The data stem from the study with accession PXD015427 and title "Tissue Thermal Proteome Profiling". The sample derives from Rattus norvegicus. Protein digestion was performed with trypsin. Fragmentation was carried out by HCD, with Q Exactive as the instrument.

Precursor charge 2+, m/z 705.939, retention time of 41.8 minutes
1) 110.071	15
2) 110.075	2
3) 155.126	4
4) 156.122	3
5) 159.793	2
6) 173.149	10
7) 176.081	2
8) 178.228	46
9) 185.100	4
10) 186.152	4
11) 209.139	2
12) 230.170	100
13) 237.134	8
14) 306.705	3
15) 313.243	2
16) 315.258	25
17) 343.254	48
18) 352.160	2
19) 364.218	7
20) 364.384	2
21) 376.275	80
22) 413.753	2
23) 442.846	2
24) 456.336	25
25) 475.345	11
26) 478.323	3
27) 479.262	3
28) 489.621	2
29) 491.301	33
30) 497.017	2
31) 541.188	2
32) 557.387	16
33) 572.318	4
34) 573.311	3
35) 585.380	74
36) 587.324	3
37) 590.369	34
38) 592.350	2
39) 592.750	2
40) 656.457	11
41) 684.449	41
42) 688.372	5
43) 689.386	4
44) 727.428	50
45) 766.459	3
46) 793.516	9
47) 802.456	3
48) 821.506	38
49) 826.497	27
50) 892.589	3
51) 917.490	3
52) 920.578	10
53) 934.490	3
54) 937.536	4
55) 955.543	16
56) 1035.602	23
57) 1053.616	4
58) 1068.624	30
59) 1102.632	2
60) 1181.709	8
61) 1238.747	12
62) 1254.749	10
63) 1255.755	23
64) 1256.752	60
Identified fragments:
376.275 → y1 +K(tmt)
491.301 → y2 +D
590.369 → y3 +V
727.428 → y4 +H
364.218 → y4^2
826.497 → y5 +V
413.753 → y5^2
955.543 → y6 +E
1068.624 → y7 +L
343.254 → b1 +(tmt)-I
456.336 → b2 +L
585.380 → b3 +E
684.449 → b4 +V
821.506 → b5 +H
920.578 → b6 +V
1035.602 → b7 +D
937.536 → y6-H2O
315.258 → a1
557.387 → a3
656.457 → a4
793.516 → a5
209.139 → internal-VH-CO
237.134 → internal-VH
352.160 → internal-HVD
479.262 → internal-LEVH
110.071 → imm. H
230.170 → tag ion
ID: (tmt)-ILEVHVDK(tmt) (60%); or (tmt)-IIEVHVDK(tmt) (35%)
Observed mass: 1409.863 Da